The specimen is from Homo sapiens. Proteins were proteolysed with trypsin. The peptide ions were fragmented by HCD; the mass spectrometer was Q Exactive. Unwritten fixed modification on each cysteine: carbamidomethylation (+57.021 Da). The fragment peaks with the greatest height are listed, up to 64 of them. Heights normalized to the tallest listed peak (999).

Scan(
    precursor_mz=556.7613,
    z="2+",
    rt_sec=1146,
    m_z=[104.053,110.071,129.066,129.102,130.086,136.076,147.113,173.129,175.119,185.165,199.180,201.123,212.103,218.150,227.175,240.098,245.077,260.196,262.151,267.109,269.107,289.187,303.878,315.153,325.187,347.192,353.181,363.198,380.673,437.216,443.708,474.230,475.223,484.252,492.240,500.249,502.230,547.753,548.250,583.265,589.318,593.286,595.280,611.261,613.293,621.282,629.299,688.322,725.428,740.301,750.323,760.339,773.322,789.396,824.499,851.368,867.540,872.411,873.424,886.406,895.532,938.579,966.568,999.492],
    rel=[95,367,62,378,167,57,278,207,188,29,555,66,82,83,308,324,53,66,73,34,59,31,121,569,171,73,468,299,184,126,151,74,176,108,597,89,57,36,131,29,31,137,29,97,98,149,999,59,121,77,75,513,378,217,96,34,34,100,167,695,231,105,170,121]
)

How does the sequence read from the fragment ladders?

Precursor at m/z 556.7613 and 2+, hence neutral mass 1111.508 Da.

y ions in order from the C-terminus, measured from water plus a proton (19.018):
y1 175.119: +156.101 = R
y2 262.151: +87.032 = S
y3 363.198: +101.047 = T
y4 492.240: +129.042 = E
y5 629.299: +137.059 = H
y6 760.339: +131.040 = M
y7 873.424: +113.085 = L/I
Beyond the last y ion, up to the whole peptide (MH+): 239.09 = residues left unassigned

In the b series, reading runs from the N-terminus and begins at a proton (1.007):
b? 240.098: +239.091 = residues left unassigned
b? 353.181: +113.083 = L/I
b? 621.282: +268.101 = a mass that would fit H + M
b? 750.323: +129.041 = E
b? 851.368: +101.045 = T
Gap between the last b ion and the whole peptide (MH+, less water): 243.14 = a mass that would fit D + K, or R + S

Partial sequence: {239.091}LMHETSR. Read L as L or I.

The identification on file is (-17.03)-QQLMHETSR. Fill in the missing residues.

239.091: (-17.03)-QQ, 239.091 by calculation
Its calculated mass is 1111.508 Da, and the precursor gives 1111.508.

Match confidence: firm, 99%
Assigned peaks: [(104.053, "Imm-M"), (110.071, "Imm-H"), (175.119, "y1"), (212.103, "a2"), (240.098, "b2"), (262.151, "y2"), (267.109, "int HE"), (269.107, "int MH"), (315.153, "y5^2"), (325.187, "a3"), (353.181, "b3"), (363.198, "y3"), (380.673, "y6^2"), (437.216, "y7^2"), (474.230, "y4-18"), (492.240, "y4"), (547.753, "prec-18^2"), (548.250, "prec-17^2"), (593.286, "a5"), (621.282, "b5"), (629.299, "y5"), (750.323, "b6"), (760.339, "y6"), (851.368, "b7"), (873.424, "y7")]